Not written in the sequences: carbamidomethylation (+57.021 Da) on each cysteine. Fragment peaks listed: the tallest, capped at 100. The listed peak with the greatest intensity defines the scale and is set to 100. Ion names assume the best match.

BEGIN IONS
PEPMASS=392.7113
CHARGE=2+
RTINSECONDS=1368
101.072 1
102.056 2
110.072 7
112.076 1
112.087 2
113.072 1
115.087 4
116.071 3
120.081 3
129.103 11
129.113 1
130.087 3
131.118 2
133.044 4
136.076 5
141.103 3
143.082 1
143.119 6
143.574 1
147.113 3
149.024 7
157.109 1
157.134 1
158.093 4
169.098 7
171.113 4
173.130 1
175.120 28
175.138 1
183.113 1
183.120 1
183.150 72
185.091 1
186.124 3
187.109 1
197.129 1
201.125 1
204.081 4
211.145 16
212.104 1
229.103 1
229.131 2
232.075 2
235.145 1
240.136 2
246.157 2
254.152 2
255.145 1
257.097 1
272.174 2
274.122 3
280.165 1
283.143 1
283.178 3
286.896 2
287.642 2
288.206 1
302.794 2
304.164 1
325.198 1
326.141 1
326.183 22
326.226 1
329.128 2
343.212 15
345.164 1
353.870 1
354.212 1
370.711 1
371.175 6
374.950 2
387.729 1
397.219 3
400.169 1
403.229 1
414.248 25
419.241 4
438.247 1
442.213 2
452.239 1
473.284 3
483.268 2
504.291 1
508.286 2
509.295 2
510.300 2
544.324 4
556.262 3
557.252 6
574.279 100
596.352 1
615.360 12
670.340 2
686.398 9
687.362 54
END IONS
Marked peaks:
112.087 R-NH3 immonium
129.113 R immonium
133.044 C(cam) immonium
141.103 internal AP-CO
157.109 y1-H2O
158.093 y1-NH3
169.098 internal AP
175.120 y1
183.150 a2
204.081 internal CA-CO
211.145 b2
229.131 y2-NH3
232.075 internal CA
240.136 internal APA
246.157 y2
274.122 internal LC
287.642 y5++
325.198 y3-H2O
326.183 y3-NH3
329.128 internal CAP
343.212 y3
371.175 b3
397.219 y4-NH3
400.169 internal CAPA
414.248 y4
442.213 b4
557.252 y5-NH3
574.279 y5
670.340 y6-NH3
687.362 y6
Proposed peptide: PLCAPAR (99%)
Modified residues: only the fixed ones; Precursor mass error: +2.4 ppm; Bonds covered: 6 of 6; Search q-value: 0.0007; Precursor neutral mass: 783.408 Da; Termini: one end was not made by the enzyme; Residues the ladder does not order: none

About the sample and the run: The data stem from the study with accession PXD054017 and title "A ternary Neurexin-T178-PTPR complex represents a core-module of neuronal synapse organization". The study's record names Mus musculus and Rattus norvegicus. Digestion: trypsin. Note that fragmentation was by HCD.